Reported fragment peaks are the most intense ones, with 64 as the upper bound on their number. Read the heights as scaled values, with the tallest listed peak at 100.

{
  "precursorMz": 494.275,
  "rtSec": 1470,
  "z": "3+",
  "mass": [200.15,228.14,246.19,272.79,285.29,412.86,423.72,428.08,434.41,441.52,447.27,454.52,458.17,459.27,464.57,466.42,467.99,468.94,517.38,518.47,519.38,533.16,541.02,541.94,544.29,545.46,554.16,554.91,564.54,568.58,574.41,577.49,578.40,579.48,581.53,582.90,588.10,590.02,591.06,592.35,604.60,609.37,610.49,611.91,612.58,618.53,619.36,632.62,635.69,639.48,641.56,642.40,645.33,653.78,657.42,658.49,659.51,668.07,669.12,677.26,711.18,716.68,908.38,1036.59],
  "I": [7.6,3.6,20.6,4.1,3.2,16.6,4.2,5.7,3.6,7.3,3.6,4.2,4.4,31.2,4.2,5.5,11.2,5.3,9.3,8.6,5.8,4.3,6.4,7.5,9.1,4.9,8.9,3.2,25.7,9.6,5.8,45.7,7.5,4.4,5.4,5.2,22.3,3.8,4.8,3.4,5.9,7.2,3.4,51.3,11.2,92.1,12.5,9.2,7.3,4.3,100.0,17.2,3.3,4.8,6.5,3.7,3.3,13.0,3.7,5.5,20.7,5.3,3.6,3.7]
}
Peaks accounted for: y2 at 246.19, y5 at 517.38, y6 at 711.18, y9 2+ at 541.94, y10 2+ at 577.49, y11 2+ at 641.56, b6 at 657.42, b10 2+ at 554.16, b11 2+ at 618.53, b12 2+ at 668.07, y2-H2O at 228.14, y10-H2O 2+ at 568.58, y11-H2O 2+ at 632.62, y7 2+ or b11 3+ at 412.86
Hits:
#1 AKKAEELH[+57.0215]AAEVK	60%
#2 AKKAEELHAAE[+57.0215]VK	10%

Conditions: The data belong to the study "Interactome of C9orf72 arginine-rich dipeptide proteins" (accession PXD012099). The sample under study is from Drosophila melanogaster. Sample conditions: material: brain (adult neurons); genotype: elavGS-driven polyPR (90-100 repeats) with GSTAP tag; treatment: bait: polyPR; extract: tandem affinity purification (GSTAP). Digestion was done with trypsin. Which instrument and fragmentation? LTQ Orbitrap Velos and CID. Low-resolution MS/MS; allow 0.5 m/z on fragment masses.